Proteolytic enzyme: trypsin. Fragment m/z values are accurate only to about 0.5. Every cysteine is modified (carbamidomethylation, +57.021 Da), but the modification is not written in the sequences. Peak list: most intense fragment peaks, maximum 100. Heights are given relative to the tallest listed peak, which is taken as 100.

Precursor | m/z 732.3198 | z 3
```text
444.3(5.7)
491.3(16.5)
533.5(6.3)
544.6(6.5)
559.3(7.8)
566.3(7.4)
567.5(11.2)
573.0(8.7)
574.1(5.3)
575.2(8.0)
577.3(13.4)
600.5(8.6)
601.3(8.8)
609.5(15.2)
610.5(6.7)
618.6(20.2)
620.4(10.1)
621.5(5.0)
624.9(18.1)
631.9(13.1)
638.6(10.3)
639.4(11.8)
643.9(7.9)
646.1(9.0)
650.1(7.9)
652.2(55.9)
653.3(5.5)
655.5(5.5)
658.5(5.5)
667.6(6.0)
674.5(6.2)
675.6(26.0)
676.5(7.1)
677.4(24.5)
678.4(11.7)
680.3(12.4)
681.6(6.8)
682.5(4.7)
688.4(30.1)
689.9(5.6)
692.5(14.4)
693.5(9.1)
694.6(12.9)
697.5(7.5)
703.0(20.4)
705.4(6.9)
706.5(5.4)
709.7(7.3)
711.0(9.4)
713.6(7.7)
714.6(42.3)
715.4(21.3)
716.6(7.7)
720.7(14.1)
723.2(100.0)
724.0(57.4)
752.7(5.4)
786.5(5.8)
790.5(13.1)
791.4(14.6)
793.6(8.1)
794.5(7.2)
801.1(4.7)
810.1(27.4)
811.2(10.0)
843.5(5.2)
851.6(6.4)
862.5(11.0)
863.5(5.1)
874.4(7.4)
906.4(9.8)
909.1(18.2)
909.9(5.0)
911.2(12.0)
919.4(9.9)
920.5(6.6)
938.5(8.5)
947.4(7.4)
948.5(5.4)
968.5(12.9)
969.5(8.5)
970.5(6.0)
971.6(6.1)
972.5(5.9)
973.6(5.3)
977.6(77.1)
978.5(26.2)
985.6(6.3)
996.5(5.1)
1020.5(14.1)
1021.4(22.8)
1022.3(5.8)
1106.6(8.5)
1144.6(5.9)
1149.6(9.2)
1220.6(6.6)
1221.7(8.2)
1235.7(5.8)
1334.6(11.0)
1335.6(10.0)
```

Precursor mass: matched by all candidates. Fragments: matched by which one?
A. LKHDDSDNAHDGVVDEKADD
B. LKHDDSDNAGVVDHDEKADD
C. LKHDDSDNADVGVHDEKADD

A.

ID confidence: confident
Peak assignments:
b10++	567.5
y5+	577.3
y11++	600.5
b5+	609.5
b5+ iso1	610.5
b11++	624.9
y18+++	652.2
b19+++	688.4
y6+	692.5
b13++	703.0
b14++	752.7
y7+	791.4
b15++	810.1
y16++	851.6
y17++	909.1
b17++	938.5
y9+	947.4
y9+ iso1	948.5
a9+ or y18-H2O++	968.5
y18++	977.6
b9+	996.5